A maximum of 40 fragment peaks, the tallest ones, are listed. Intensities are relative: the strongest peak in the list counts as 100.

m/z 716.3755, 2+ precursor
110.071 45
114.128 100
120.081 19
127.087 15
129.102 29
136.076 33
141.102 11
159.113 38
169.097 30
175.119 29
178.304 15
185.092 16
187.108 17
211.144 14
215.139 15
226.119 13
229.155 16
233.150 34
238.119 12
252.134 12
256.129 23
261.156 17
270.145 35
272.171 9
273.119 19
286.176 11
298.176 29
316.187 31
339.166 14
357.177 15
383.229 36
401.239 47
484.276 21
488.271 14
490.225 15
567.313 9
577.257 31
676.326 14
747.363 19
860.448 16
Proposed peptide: SVTGNILAVSGGDNK
Probability correct: 99%
Mods: none
Calculated monoisotopic mass: 1430.7365 Da
Error: -0.1 ppm
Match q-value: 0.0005
From protein: Protein SEC13 homolog (O3P69_012264, A0AAW0TCB7)
Taxon: Scylla paramamosain
Precursor neutral mass: 1430.736 Da
Labelled peaks:
110.071 45 unknown
114.128 100 unknown
120.081 19 unknown
127.087 15 unknown
129.102 29 y1-H2O+
136.076 33 unknown
141.102 11 unknown
159.113 38 a2+
169.097 30 b2-H2O+
175.119 29 unknown
178.304 15 unknown
185.092 16 unknown
187.108 17 b2+
211.144 14 unknown
215.139 15 unknown
226.119 13 unknown
229.155 16 unknown
233.150 34 unknown
238.119 12 unknown
252.134 12 unknown
256.129 23 unknown
261.156 17 y2+
270.145 35 b3-H2O+
272.171 9 unknown
273.119 19 int(TGN)
286.176 11 unknown
298.176 29 unknown
316.187 31 unknown
339.166 14 unknown
357.177 15 unknown
383.229 36 unknown
401.239 47 unknown
484.276 21 unknown
488.271 14 unknown
490.225 15 y5+
567.313 9 unknown
577.257 31 y6+
676.326 14 y7+
747.363 19 y8+
860.448 16 y9+

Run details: The sample was sourced from Scylla paramamosain. Protein cleavage by trypsin. Instrument and fragmentation method: Orbitrap Fusion Lumos, HCD.